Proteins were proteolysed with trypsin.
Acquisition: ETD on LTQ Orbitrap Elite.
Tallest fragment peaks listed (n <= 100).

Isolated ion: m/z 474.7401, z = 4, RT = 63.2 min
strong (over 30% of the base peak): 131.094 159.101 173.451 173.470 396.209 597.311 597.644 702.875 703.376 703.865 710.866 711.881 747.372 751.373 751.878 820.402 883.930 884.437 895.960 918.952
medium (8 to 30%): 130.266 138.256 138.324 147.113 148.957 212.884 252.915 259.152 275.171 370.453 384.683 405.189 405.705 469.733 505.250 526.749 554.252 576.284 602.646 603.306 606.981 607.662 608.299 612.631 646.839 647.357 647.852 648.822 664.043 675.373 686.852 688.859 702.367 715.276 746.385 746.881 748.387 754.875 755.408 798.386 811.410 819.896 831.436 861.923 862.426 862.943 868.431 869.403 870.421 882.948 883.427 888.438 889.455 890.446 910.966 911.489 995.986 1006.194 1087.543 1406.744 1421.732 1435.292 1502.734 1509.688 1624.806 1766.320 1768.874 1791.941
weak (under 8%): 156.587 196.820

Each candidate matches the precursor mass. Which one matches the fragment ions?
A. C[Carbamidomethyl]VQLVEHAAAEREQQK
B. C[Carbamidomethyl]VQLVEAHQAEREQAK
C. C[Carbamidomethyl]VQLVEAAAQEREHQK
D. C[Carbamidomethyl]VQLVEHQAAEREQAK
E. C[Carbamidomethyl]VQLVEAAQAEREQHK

C, peptide C[Carbamidomethyl]VQLVEAAAQEREHQK.

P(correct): 99%
Matched peaks: 131.094 [z1] | 147.113 [y1] | 259.152 [z2] | 275.171 [y2] | 396.209 [z3] | 405.189 [c3] | 405.705 [z6++] | 469.733 [z7++] | 505.250 [z8++] | 576.284 [z10++] | 686.852 [c12++] | 746.385 [c6] | 746.881 [z13++] | 751.373 [c13++] | 751.878 [c13++ iso1] | 819.896 [c14++] | 883.930 [c15++] | 884.437 [c15++ iso1] | 1087.543 [c10]